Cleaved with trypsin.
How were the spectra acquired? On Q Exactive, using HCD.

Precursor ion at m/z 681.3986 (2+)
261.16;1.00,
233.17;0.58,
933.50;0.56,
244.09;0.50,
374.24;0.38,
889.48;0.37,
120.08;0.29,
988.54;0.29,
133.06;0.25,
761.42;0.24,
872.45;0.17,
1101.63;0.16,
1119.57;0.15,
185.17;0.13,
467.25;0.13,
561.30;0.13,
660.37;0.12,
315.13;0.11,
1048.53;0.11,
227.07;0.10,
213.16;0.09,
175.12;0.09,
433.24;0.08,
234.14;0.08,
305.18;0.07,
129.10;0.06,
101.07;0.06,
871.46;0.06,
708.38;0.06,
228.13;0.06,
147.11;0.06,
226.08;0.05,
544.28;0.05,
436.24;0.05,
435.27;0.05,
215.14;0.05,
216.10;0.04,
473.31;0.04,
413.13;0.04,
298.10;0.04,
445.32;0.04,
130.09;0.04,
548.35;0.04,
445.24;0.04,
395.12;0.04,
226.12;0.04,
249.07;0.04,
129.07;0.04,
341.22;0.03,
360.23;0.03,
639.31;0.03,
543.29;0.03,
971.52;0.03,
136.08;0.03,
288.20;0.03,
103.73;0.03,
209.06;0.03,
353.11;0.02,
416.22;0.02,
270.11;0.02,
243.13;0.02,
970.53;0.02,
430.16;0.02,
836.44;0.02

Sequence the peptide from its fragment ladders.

A neutral mass of 1360.783 Da follows from the precursor at m/z 681.3986 with charge 2+.

Series: y; read from: C-terminus; start: water plus a proton (19.018):
y1 147.11: +128.09 = K
y2 234.14: +87.03 = S
y3 305.18: +71.04 = A
y4 433.24: +128.06 = Q
y5 561.30: +128.06 = Q
y6 660.37: +99.07 = V
y7 761.42: +101.05 = T
y8 889.48: +128.06 = Q
y9 988.54: +99.06 = V
y10 1101.63: +113.09 = L/I
Going from the last y ion to the whole peptide (MH+): 260.16 = a gap that fits F + L/I (order open)

For the b series, read from the N-terminus and start from a proton (1.007):
b2 261.16: +260.15 = a gap that fits F + L/I (order open)
b3 374.24: +113.08 = L/I
b4 473.31: +99.07 = V

That gives <gap 260.15>LVQTVQQASK; these steps do not settle the rest. Mass does not tell L from I, so L stands for either.

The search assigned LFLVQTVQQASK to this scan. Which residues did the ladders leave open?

260.15 Da is LF, whose residues add up to 260.152.
Peptide mass: 1360.771 Da (calculated).

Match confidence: 99%
Peak labels:
imm Q 101.07
imm F 120.08
y1-H2O 129.10
y1-NH3 130.09
y1 147.11
internal-LV-CO 185.17
internal-LV 213.16
internal-VQ 228.13
a2 233.17
y2 234.14
b2 261.16
y3 305.18
internal-LVQ 341.22
internal-FLV 360.23
b3 374.24
y4-NH3 416.22
y4 433.24
y8-H2O++ 436.24
y8++ 445.24
a4 445.32
b4 473.31
y5-H2O 543.29
y5-NH3 544.28
y5 561.30
y6 660.37
y7 761.42
y8-H2O 871.46
y8-NH3 872.45
y8 889.48
y9-H2O 970.53
y9-NH3 971.52
y9 988.54
y10 1101.63
Likely also present: DQADPQC[Carbamidomethyl]LFLR (2+), giving y1 175.12, b2 244.09, y2 288.20, b3 315.13, b4 430.16, y3 435.27, y4 548.35, y5 708.38, y7 933.50, y8 1048.53, y9 1119.57